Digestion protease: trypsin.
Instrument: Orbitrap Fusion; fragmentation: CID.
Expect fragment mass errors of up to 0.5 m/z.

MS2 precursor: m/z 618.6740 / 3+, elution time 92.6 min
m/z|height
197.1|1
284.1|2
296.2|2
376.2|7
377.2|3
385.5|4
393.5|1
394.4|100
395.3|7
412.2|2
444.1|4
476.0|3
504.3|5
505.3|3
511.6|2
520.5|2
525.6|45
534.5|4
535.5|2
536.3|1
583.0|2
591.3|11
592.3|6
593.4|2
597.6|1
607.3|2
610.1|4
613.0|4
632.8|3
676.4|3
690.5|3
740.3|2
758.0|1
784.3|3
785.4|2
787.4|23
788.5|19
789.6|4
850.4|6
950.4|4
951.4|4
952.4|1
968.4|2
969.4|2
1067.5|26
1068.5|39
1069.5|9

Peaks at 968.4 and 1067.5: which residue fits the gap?
The spacing comes out at 99.1. That corresponds to valine (V), residue mass 99.1.

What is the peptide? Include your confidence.
[TMT6plex]-EFYDPSVPVSQK[TMT6plex], confident

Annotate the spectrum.
376.2 [y1], 377.2 [y1 isotope], 394.4 [y5^2], 504.3 [y2], 525.6 [b7-H2O^2], 591.3 [y3], 592.3 [y3 isotope], 690.5 [y4], 784.3 [b4], 787.4 [y5], 950.4 [b6-H2O], 968.4 [b6], 1067.5 [b7]